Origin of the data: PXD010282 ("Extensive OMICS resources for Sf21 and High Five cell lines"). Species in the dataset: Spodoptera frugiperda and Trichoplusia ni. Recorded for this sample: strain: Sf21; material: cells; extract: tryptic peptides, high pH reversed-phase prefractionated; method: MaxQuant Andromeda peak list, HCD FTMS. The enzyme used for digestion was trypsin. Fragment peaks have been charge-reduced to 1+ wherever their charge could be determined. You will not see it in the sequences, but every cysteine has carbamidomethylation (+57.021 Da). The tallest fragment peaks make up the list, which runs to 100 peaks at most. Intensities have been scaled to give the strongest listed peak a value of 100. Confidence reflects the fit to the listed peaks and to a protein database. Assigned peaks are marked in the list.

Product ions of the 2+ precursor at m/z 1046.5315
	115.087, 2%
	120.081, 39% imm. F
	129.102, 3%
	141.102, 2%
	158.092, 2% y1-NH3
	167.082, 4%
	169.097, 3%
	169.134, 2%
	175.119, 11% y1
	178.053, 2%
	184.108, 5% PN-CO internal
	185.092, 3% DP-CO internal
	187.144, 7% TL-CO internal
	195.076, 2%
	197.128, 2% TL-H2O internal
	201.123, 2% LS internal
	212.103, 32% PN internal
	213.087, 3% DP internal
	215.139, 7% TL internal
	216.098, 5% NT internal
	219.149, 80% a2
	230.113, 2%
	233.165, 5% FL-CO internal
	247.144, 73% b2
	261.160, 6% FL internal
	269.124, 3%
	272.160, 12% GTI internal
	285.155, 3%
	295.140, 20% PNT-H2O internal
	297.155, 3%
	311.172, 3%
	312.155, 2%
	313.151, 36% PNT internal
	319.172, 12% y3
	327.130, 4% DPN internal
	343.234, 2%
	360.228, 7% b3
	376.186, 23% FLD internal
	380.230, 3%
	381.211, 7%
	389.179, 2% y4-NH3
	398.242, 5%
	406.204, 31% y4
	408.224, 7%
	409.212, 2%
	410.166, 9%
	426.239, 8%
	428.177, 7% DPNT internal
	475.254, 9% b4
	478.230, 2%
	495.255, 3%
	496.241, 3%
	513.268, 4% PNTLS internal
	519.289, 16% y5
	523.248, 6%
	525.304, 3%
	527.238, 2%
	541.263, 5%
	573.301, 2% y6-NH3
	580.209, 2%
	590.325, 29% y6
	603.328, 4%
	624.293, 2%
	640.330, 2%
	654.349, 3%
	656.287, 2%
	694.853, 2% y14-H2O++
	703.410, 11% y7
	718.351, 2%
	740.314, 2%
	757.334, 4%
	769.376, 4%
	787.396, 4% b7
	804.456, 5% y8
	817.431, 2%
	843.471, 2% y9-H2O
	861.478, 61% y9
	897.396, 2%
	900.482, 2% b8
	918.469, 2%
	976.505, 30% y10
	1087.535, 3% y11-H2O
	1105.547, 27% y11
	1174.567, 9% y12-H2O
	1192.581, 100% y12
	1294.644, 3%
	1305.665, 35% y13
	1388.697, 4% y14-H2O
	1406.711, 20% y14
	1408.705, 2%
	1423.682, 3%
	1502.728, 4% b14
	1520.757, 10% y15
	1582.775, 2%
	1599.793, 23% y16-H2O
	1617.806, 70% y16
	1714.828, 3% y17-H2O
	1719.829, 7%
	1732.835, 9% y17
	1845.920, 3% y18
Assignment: VFLDPNTLSEDGTIALSGSR
Probability correct: 99%
PTMs: none; Explained intensity: 86%; Bonds covered: 17 of 19; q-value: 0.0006; Measured neutral mass: 2091.048 Da; Residues the ladder does not order: V1-F2, G18-S19